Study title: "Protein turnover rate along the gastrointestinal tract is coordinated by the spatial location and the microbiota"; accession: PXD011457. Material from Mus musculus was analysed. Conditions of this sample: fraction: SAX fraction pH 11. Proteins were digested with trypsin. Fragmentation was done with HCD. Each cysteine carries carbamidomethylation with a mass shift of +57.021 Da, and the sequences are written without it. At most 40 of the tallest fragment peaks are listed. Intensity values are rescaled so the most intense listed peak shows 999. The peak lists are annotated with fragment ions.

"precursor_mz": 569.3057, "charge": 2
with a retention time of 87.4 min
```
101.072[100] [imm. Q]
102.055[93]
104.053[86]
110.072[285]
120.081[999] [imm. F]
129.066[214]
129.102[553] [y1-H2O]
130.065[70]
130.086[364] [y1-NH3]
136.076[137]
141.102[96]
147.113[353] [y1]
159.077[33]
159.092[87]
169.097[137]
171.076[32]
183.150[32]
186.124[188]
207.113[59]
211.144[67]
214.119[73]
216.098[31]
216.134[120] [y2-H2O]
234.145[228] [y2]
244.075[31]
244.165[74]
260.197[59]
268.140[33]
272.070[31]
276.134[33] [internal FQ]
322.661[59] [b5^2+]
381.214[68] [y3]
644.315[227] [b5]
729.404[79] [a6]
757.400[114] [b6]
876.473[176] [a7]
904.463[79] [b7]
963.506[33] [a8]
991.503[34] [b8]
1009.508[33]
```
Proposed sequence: [-17.0265]-QTFQRIFSK
Confidence: strong
Close rivals: none in contention
PTMs: cyclisation to pyroglutamate on the N-terminus
Formula: C53H80N14O14
Theoretical neutral mass: 1136.5978 Da
Bonds covered: 4 of 8
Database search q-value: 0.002
Protein match: Protein transport protein Sec23B (Sec23b, Q9D662)
Protein positions: 386-394
Observed mass: 1136.597 Da
Residues whose order the peaks leave open: Q1-R5